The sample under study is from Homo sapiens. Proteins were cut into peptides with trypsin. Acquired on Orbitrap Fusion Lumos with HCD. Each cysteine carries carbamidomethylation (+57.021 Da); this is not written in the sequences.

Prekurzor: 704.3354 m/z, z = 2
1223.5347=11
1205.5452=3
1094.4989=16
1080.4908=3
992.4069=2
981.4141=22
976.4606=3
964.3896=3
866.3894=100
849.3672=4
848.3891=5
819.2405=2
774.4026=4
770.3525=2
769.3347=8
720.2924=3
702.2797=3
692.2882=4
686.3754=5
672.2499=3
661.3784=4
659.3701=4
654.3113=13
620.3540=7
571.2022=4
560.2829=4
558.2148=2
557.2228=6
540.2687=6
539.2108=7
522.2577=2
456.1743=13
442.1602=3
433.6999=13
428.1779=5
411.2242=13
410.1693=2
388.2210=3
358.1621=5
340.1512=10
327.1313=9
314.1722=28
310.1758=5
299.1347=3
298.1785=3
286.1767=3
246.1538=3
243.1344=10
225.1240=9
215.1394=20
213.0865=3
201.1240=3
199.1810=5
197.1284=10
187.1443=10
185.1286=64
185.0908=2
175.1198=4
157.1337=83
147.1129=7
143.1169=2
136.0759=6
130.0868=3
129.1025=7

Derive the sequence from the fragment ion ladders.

The precursor m/z of 704.3354 at charge 2+ translates to a neutral mass of 1406.656 Da.

y-ion ladder, read starting at the C-terminus, from H2O plus a proton (19.018):
y1 147.1129: +128.0951 = K
y2 310.1758: +163.0629 = Y
y3 411.2242: +101.0484 = T
y4 540.2687: +129.0445 = E
y5 654.3113: +114.0426 = N
y6 769.3347: +115.0234 = D
y7 866.3894: +97.0547 = P
y8 981.4141: +115.0247 = D
y9 1094.4989: +113.0848 = L/I
y10 1223.5347: +129.0358 = E
From the last y ion to the intact peptide (MH+): 184.13 = perhaps A + L/I (order unknown)

In the b series, reading runs from the N-terminus and begins at a proton (1.007):
b2 185.1286: +184.1213 = perhaps A + L/I (order unknown)
b3 314.1722: +129.0436 = E

These steps get as far as {184.1213}ELDPDNETYK, leaving the gaps open. L is written for L/I.

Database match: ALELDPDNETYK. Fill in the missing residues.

184.1213 = AL (calculated 184.121)
Peptide mass: 1406.657 Da (calculated).

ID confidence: 99%
Fragment ions:
129.1025  y1-H2O
130.0868  y1-NH3
136.0759  immonium Y
147.1129  y1
157.1337  a2
185.0908  internal-DP-CO
185.1286  b2
213.0865  internal-DP
215.1394  internal-LE-CO
225.1240  internal-LE-H2O
243.1344  internal-LE
286.1767  a3
310.1758  y2
314.1722  b3
327.1313  internal-PDN
340.1512  internal-ELD-H2O
358.1621  internal-ELD
411.2242  y3
433.6999  y7++
442.1602  internal-DPDN
456.1743  internal-PDNE
522.2577  y4-H2O
540.2687  y4
557.2228  internal-PDNET
654.3113  y5
769.3347  y6
848.3891  y7-H2O
849.3672  y7-NH3
866.3894  y7
964.3896  y8-NH3
981.4141  y8
1080.4908  b10-H2O
1094.4989  y9
1205.5452  y10-H2O
1223.5347  y10